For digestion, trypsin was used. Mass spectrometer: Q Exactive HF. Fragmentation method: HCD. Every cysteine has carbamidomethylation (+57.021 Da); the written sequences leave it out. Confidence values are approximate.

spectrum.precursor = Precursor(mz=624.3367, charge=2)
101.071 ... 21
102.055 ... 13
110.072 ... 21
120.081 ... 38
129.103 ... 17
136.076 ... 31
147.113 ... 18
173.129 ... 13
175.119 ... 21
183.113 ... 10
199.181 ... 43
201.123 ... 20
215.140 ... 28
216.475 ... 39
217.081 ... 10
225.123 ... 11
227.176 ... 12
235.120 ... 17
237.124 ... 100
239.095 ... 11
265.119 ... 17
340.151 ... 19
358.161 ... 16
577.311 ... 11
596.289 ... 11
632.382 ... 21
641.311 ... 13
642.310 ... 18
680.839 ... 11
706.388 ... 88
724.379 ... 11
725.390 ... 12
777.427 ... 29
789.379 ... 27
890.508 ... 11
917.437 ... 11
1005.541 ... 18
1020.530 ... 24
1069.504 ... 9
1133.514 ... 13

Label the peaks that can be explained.
175.119 [y1] | 706.388 [y6] | 777.427 [y7] | 890.508 [y8] | 1005.541 [y9] | 358.161 [b3] | 225.123 [b2-H2O] | 340.151 [b3-H2O] | 102.055 [a1] | 215.140 [a2] | 136.076 [imm Y]

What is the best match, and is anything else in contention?
ELDLAPYGTLR (prob. 99%)

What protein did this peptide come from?
Synaptotagmin-12 (SYT12, Q8IV01), residues 119 to 129.